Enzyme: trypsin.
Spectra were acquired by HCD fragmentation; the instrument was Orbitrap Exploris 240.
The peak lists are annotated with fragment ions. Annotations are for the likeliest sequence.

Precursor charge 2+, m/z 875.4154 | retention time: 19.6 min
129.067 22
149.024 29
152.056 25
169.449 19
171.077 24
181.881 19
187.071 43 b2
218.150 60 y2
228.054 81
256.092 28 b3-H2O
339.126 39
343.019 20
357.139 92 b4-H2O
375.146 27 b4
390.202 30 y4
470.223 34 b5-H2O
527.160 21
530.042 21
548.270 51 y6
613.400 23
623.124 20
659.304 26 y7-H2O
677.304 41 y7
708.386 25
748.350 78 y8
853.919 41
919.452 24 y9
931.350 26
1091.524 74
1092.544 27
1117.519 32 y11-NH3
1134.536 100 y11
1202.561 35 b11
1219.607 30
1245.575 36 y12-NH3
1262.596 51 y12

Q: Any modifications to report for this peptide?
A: Yes, it carries carbamylation on K9.

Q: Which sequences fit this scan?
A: DASTLQSQK[+43.0058]AEGTGDAK
Chance of being right: 90%
Competing matches: none close